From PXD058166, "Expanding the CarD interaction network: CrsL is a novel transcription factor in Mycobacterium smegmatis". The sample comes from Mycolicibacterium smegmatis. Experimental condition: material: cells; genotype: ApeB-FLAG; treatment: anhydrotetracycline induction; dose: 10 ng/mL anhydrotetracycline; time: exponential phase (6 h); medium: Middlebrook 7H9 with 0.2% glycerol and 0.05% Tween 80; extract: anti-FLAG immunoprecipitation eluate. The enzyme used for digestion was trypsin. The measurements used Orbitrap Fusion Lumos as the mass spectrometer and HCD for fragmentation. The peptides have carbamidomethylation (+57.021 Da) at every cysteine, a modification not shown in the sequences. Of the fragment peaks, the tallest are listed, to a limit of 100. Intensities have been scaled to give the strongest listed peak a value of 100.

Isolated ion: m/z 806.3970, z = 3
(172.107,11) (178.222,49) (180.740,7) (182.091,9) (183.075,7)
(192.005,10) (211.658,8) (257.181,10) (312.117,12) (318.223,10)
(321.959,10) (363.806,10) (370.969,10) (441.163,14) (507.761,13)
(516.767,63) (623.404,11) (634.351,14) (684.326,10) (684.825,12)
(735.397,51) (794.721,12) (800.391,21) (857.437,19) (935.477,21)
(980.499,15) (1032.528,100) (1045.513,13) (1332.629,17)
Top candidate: QAEEATDKVLANDPEATTSSALR (0.90)
PTMs: none | Precursor error: -1.1 ppm | Protein match: Holliday junction branch migration complex subunit RuvA (ruvA, A0QWH5) | Residues whose order the peaks leave open: Q1-E4, A5-L10, A11-D13, E15-A16, T18-R23
Interpreted peaks:
172.11	a2
182.09	b2-H2O
183.08	b2-NH3
312.12	b3-NH3
441.16	b4-NH3
507.76	y10-H2O²⁺
516.77	y10²⁺
634.35	y6
684.33	b13-H2O²⁺
684.83	b13-H2O²⁺ isotope
735.40	y7
800.39	precursor-H2O³⁺
935.48	y9
980.50	y19²⁺
1032.53	y10
1332.63	y13